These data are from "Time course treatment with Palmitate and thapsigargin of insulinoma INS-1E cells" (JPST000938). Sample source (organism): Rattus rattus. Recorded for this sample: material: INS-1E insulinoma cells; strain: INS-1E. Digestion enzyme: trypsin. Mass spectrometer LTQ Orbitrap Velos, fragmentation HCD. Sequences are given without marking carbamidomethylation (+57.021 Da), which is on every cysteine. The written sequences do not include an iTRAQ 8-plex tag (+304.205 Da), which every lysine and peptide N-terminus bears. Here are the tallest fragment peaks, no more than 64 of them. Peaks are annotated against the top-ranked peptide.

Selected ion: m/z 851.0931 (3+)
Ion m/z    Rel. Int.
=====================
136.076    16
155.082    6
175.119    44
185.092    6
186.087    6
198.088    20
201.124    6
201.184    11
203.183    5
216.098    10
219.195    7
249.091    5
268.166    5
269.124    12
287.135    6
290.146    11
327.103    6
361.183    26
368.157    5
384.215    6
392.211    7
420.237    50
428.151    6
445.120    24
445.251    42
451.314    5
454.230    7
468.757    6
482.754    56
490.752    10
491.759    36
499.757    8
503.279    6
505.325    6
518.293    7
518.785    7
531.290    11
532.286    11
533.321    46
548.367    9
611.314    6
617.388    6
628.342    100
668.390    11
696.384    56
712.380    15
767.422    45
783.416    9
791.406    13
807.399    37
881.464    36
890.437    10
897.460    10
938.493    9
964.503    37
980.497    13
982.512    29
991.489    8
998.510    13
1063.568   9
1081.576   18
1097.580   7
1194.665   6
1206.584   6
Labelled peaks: none
Possible identities: no confident match
Precursor neutral mass: 2550.257 Da